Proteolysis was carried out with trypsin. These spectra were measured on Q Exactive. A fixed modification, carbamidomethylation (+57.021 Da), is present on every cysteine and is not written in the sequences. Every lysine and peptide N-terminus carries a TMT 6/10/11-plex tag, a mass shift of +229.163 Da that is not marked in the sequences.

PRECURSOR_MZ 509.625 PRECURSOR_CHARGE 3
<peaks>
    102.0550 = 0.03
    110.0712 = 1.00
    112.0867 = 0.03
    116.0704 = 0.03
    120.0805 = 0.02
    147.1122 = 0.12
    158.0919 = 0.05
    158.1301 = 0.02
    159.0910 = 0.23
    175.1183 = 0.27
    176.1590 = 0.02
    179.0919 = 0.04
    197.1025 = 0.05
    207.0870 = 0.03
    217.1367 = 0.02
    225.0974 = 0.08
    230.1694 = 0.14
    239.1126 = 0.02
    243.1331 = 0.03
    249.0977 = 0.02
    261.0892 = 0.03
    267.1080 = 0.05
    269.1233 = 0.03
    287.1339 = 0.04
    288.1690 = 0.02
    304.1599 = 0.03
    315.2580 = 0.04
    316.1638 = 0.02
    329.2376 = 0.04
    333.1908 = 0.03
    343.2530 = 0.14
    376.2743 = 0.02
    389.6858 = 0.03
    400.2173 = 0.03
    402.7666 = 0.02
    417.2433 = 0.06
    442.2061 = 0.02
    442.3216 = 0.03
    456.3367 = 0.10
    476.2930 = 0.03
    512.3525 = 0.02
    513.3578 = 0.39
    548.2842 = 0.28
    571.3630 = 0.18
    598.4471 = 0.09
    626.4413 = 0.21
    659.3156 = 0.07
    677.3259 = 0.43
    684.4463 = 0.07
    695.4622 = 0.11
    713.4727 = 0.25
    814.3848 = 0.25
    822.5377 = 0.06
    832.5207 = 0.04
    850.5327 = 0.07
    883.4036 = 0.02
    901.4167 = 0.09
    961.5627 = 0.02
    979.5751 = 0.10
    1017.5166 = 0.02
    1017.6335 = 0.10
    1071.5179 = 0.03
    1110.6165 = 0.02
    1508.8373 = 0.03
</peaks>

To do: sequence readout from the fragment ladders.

Since the precursor at m/z 509.625 has charge 3+, its neutral mass is 1525.853 Da.

y ladder from the C-terminus, baseline water + proton = 19.018:
y1 175.1183: +156.1005 = R
y2 304.1599: +129.0416 = E
y3 417.2433: +113.0834 = L/I
y4 548.2842: +131.0409 = M
y5 677.3259: +129.0417 = E
y6 814.3848: +137.0589 = H
y7 901.4167: +87.0319 = S
y9 1071.5179: +170.1012 = a gap that may be A + V, or G + L/I (this step gives no order)
Going from the last y ion to the whole peptide (MH+): 455.34 = maybe L/I + L/I, after taking off the terminal +229.16

With a proton (1.007) as the starting point, the b ladder from the N-terminus reads:
b1 343.2530: +342.2457 = L/I with the terminal +229.16
b2 456.3367: +113.0837 = L/I
b3 513.3578: +57.0211 = G
b4 626.4413: +113.0835 = L/I
b5 713.4727: +87.0314 = S
b6 850.5327: +137.0600 = H
b7 979.5751: +129.0424 = E
b8 1110.6165: +131.0414 = M
From the final b ion to the full peptide (MH+, water subtracted): 398.23 = a gap, not read here

The peptide LLGLSHEMLER is the match, with a theoretical mass of 1525.849 Da. Caveat: nothing in these steps tells L from I.

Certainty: very high, 99%
Assignments:
102.0550,Imm-E
110.0712,Imm-H
112.0867,Imm-R-NH3
158.0919,y1-NH3+
175.1183,y1+
197.1025,int(SH-CO)
207.0870,int(SH-H2O)
225.0974,int(SH)
230.1694,whole tag
239.1126,int(HE-CO)
243.1331,int(LE)
249.0977,int(HE-H2O)
261.0892,int(EM)
267.1080,int(HE)
287.1339,y2-NH3+
304.1599,y2+
315.2580,a1+
343.2530,b1+
400.2173,y3-NH3+
417.2433,y3+
442.2061,y7-H2O++
456.3367,b2+
513.3578,b3+
548.2842,y4+
598.4471,a4+
626.4413,b4+
659.3156,y5-H2O+
677.3259,y5+
695.4622,b5-H2O+
713.4727,b5+
814.3848,y6+
822.5377,a6+
832.5207,b6-H2O+
850.5327,b6+
883.4036,y7-H2O+
901.4167,y7+
961.5627,b7-H2O+
979.5751,b7+
1071.5179,y9+
1110.6165,b8+